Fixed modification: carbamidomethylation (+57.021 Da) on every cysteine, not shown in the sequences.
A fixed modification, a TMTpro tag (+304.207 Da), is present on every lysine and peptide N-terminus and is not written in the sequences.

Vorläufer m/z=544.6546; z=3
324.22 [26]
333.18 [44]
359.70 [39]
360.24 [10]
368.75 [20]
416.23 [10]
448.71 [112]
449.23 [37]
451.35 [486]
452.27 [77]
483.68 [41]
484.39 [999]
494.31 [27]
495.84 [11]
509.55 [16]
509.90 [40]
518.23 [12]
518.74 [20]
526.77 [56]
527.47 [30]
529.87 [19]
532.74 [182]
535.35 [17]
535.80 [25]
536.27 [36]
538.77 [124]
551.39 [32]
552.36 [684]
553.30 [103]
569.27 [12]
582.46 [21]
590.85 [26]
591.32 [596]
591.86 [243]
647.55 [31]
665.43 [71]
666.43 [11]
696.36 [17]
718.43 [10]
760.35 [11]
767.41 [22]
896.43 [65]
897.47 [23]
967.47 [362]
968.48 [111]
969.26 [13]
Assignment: LYDAEAITK (very high, 99%)
Mods: only the fixed ones; Formula: C62[13C]14H124N12[15N]4O22; Explained intensity: 81%; Cleavages seen: 7 of 8; Protein: L-arabinose-binding periplasmic protein AraF (KY5_6183, A0A291QHL6); Species: Streptomyces formicae; Measured neutral mass: 1630.942 Da; Residues whose order the peaks leave open: L1-Y2
Interpreted peaks: y3++ at 333.18 | y4-H2O++ at 359.70 | y4++ at 368.75 | b5++ at 448.71 | y1 at 451.35 | y1 isotope at 452.27 | b6++ at 484.39 | y7++ at 526.77 | prec-H2O+++ at 538.77 | y2 at 552.36 | y2 isotope at 553.30 | b8-H2O++ at 582.46 | b8++ at 591.32 | y3 at 665.43 | y3 isotope at 666.43 | b3 at 696.36 | b4 at 767.41 | b5 at 896.43 | b5 isotope at 897.47 | b6 at 967.47 | b6 isotope at 968.48

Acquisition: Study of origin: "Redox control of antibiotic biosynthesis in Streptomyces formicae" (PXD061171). Sampled organism(s): Streptomyces formicae. Experimental condition: material: whole-cell biomass; medium: SFM agar; time: 5 days growth. Proteins were cut into peptides with trypsin. Instrument and fragmentation method: Orbitrap Eclipse, CID. Fragment tolerance: 0.5 m/z.